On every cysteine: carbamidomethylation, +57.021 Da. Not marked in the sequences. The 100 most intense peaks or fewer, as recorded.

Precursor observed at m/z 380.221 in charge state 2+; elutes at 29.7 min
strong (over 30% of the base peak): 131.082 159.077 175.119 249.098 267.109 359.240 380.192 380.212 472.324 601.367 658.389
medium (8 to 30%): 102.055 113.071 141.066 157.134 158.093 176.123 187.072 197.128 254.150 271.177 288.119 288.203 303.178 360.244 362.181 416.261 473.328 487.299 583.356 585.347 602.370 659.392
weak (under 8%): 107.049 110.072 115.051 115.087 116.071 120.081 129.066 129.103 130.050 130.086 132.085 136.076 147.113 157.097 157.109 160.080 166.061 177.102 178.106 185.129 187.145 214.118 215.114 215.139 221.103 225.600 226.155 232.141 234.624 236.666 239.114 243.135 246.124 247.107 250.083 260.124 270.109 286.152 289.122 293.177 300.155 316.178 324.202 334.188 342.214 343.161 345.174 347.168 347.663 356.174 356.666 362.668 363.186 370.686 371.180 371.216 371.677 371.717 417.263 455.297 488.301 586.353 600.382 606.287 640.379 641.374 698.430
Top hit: TGELALR 99%
Modified residues: none | Matched intensity: 61% | Measured neutral mass: 758.427 Da
Peak annotations:
  102.055 E immonium
  131.082 a2
  132.085 a2 isotope
  141.066 b2-H2O
  157.109 y1-H2O
  157.134 LA-CO internal
  158.093 y1-NH3
  159.077 b2
  160.080 b2 isotope
  175.119 y1
  176.123 y1 isotope
  185.129 LA internal
  187.072 GE internal
  215.139 EL-CO internal
  236.666 y4^2
  243.135 EL internal
  260.124 a3
  270.109 b3-H2O
  271.177 y2-NH3
  288.119 b3
  288.203 y2
  289.122 b3 isotope
  300.155 GEL internal
  342.214 y3-NH3
  359.240 y3
  360.244 y3 isotope
  371.216 precursor-H2O^2
  371.717 precursor-H2O^2 isotope
  455.297 y4-NH3
  472.324 y4
  473.328 y4 isotope
  583.356 y5-H2O
  601.367 y5
  602.370 y5 isotope
  640.379 y6-H2O
  658.389 y6
  659.392 y6 isotope

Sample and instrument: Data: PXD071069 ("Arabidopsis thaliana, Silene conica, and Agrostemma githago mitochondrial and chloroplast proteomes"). Recorded for this sample: organism: Arabidopsis thaliana; strain: Col-0; material: purified chloroplasts from rosette leaves; time: about 9 weeks after sowing; medium: potting mix, short day (10 h light); extract: PreOmics iST lysis, S-trap tryptic digest. For digestion, trypsin was used. Mass spectrometer Q Exactive HF, fragmentation HCD.